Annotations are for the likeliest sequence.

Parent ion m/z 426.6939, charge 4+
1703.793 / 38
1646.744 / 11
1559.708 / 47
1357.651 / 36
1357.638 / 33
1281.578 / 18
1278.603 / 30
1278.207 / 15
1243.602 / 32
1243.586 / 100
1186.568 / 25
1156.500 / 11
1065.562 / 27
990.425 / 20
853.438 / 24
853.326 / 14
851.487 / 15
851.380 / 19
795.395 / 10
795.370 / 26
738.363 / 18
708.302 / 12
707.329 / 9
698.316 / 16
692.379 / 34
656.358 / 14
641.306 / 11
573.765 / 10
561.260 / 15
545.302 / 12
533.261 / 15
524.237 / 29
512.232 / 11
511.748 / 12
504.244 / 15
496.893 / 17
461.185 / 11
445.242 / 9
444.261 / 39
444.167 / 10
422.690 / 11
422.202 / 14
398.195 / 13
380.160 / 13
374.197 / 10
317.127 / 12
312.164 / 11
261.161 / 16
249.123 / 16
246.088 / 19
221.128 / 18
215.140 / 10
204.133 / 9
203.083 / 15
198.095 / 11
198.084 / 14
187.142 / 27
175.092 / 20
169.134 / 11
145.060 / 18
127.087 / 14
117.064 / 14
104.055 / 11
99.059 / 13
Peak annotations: 204.13 y1 +K[+57.0215], 504.24 y5, 561.26 y6 +G, 698.32 y7 +H, 795.37 y8 +P, 398.20 y8^2, 524.24 y10^2 +DH, 573.77 y11^2 +V, 1243.59 y12 +P, 1357.64 y13 +N, 496.89 y14^3 +M, 1559.71 y15 +A, 1646.74 y16 +S, 145.06 b2 +GS, 461.19 b5 +AMN, 198.08 b3-H2O, 117.06 a2, 317.13 internal AMN, 104.06 immonium M
Leading candidate: GSAMNPVDHPHGGGEGK[+57.0215] [70%]
Precursor neutral mass: 1702.746 Da

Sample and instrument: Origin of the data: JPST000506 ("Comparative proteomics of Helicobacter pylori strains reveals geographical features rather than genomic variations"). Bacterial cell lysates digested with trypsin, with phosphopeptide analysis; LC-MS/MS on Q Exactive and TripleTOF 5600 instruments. Proteins were proteolysed with trypsin.